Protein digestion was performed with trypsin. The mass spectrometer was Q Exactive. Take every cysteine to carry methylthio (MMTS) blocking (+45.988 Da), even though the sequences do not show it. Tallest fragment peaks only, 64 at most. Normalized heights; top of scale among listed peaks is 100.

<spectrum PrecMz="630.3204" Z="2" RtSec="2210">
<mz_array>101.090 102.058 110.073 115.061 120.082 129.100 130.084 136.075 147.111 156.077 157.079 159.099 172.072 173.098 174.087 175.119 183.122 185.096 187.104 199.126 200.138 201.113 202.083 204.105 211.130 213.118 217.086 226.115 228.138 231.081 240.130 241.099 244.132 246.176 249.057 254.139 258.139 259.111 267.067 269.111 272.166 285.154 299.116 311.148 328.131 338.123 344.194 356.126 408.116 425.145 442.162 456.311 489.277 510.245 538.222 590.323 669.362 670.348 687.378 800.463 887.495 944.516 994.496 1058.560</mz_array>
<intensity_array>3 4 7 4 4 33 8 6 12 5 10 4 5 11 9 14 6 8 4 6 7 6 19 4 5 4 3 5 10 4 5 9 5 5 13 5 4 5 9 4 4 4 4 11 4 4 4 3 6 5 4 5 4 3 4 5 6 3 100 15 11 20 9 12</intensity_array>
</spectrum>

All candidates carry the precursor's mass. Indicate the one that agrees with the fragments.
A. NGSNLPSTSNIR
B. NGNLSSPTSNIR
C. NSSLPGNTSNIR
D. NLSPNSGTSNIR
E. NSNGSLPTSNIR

The answer is E, NSNGSLPTSNIR.

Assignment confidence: almost certain
Annotation:
175.119: y1
489.277: y4
590.323: y5
687.378: y6
344.194: y6 2+
800.463: y7
887.495: y8
944.516: y9
1058.560: y10
202.083: b2
669.362: y6-H2O
670.348: y6-NH3
174.087: a2
172.072: internal NG